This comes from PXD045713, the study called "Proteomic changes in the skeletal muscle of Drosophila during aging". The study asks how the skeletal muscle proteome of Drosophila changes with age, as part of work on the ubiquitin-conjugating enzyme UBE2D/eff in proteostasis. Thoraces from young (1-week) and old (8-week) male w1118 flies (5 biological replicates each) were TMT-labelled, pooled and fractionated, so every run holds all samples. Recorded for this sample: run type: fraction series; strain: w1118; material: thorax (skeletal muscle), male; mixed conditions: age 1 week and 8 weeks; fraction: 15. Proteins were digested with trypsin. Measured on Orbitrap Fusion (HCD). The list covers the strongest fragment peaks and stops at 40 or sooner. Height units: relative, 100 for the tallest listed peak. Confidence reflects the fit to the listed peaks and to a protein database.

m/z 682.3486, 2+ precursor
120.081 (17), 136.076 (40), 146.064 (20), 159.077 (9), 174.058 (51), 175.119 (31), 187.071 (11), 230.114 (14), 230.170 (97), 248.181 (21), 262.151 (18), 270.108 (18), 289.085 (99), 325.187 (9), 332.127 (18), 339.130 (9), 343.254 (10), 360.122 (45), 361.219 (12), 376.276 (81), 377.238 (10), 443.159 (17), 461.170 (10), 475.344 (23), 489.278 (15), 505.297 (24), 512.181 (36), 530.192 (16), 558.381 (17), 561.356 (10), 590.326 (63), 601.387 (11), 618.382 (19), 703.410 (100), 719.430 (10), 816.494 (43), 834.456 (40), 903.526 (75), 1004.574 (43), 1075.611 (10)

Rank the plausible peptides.
[+42.0106]-MDATSIITQVSR
Probability correct: 99%
Could also be: n/a

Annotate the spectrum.
  146.064 a1
  159.077 int DA-CO
  174.058 b1
  175.119 y1
  187.071 int DA
  230.114 int TQ
  262.151 y2
  289.085 b2
  332.127 a3
  360.122 b3
  361.219 y3
  443.159 b4-H2O
  461.170 b4
  489.278 y4
  530.192 b5-H2O
  590.326 y5
  703.410 y6
  816.494 y7
  903.526 y8
  1004.574 y9
  1075.611 y10

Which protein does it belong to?
Phosphatase Herzog (hzg, M9PFN0), residues 1 to 12.

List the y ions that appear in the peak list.
y1, y2, y3, y4, y5, y6, y7, y8, y9 and y10.

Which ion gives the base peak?
The peak at m/z 703.410 is assigned to y6, which represents the last 6 residues (ITQVSR), charge 1+.